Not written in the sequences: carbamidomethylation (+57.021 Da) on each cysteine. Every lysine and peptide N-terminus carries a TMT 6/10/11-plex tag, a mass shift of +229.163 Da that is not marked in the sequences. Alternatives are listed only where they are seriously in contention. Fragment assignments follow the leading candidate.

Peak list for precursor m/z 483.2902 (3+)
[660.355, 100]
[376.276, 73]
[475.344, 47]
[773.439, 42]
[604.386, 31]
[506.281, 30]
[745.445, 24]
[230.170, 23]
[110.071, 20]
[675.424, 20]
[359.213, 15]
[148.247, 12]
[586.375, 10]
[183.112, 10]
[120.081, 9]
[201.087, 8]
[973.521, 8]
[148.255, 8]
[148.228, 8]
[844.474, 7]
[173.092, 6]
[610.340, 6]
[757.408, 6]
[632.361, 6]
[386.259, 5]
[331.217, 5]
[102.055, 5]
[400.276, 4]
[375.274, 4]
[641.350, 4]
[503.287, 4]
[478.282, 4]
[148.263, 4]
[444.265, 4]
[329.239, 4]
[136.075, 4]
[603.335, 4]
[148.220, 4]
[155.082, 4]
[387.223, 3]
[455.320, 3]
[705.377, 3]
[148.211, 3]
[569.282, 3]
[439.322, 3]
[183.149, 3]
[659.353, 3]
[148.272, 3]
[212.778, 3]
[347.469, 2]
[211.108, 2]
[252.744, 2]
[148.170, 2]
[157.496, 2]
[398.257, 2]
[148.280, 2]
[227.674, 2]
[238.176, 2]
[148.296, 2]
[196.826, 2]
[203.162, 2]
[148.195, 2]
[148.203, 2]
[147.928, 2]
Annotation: 660.355 -> b4; 376.276 -> y1; 475.344 -> y2; 773.439 -> b5; 604.386 -> y3; 506.281 -> b2; 745.445 -> a5; 230.170 -> cleaved tag; 675.424 -> y4; 359.213 -> b1; 586.375 -> y3-H2O; 120.081 -> F immonium; 201.087 -> int. AE; 973.521 -> b7; 844.474 -> b6; 173.092 -> int. AE-CO; 632.361 -> a4; 331.217 -> a1; 102.055 -> E immonium; 478.282 -> a2; 603.335 -> b3; 155.082 -> int. PG; 238.176 -> y2++
Call: EFPGLAEVK
Estimated probability: 0.99
Molecular formula: C62[13C]8H112N12[15N]2O18
Calculated monoisotopic mass: 1446.8488 Da
Precursor error: -0.0 ppm
Explained intensity: 74%
Bond coverage: 8 of 8
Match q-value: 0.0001
Protein: protein disulfide-isomerase (TXNDC5, A0ABI7XHH0)
Position in protein: 369-377
Species: Felis catus

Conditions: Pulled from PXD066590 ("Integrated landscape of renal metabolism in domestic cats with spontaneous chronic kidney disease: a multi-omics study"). Sample from Felis catus. Sample conditions: material: kidney medulla. The protease used was trypsin. The mass spectrometer was Orbitrap Fusion Lumos.